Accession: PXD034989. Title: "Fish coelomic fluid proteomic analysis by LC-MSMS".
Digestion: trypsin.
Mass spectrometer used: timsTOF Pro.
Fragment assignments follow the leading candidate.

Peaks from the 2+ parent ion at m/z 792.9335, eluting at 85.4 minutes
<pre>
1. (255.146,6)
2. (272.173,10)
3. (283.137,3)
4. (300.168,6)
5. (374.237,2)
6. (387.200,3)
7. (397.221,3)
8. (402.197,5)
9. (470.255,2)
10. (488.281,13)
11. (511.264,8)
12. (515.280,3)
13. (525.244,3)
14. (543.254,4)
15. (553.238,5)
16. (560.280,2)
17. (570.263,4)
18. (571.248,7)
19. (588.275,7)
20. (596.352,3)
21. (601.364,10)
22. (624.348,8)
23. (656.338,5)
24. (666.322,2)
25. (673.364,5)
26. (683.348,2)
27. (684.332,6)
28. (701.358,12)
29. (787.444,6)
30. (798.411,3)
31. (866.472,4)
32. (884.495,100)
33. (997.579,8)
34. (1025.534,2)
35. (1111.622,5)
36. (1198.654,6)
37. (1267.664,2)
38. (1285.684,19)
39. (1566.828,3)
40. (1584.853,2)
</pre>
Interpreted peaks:
272.17  a_2+
300.17  b_2+
374.24  y_4+
387.20  b_3+
397.22  int. IPW
402.20  int. LSSN
488.28  y_5+
511.26  int. NIPW
560.28  a_5+
570.26  b_5-H2O+
571.25  b_5-NH3+
588.28  b_5+
601.36  y_6+
624.35  int. PWINI
673.36  a_6+
683.35  b_6-H2O+
684.33  b_6-NH3+
701.36  b_6+
787.44  y_7+
798.41  b_7+
884.50  y_8+
997.58  y_9+
1111.62  y_10+
1198.65  y_11+
1267.66  y_12-H2O+
1285.68  y_12+
1584.85  parent+
Sequence: WLSSNIPWINIGGK
Confidence: 99%
Modifications: none
Chemical formula: C75H113N19O19
Cleavages seen: 9 of 13
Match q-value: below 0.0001
Observed mass: 1583.852 Da
Order taken from the database: W1-L2, I11-K14